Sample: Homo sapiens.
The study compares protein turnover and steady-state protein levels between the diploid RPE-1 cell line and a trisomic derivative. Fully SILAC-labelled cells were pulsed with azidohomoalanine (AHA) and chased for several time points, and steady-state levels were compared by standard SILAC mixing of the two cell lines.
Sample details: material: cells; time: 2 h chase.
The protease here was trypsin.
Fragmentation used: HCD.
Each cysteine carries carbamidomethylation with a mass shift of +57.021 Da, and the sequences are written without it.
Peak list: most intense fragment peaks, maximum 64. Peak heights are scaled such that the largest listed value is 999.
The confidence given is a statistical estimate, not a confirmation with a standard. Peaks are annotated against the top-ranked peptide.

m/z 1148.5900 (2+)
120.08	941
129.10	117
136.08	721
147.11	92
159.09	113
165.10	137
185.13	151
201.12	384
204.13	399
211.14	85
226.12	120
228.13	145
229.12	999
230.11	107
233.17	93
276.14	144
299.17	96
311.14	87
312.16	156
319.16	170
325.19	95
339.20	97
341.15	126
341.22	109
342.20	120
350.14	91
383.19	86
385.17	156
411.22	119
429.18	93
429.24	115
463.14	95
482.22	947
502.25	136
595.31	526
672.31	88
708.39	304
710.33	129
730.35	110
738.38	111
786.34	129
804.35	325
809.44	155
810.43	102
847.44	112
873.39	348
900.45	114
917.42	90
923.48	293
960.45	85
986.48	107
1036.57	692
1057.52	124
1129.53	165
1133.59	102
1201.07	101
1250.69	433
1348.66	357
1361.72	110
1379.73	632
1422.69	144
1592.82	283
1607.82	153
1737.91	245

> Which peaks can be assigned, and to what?
y(1) +K = 147.11 | y(2) +G = 204.13 | y(3) +D = 319.16 | y(4) +Y = 482.22 | y(5) +I = 595.31 | y(6) +L = 708.39 | y(7) +T = 809.44 | y(8) +N = 923.48 | y(9) +L = 1036.57 | y(11) +TI = 1250.69 | y(12) +E = 1379.73 | y(14) +DI = 1607.82 | b(2) +VE = 229.12 | b(3) +L = 342.20 | b(4) +S = 429.24 | b(7) +MED = 804.35 | b(8) +I = 917.42 | y(1)-H2O = 129.10 | y(12)-H2O = 1361.72 | b(4)-H2O = 411.22 | b(7)-H2O = 786.34 | b(10)-H2O = 1129.53 | a(2) = 201.12 | internal LN = 228.13 | immonium Y = 136.08

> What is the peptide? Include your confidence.
VELSMEDIETILNTLIYDGK
ID confidence: near certain, 99%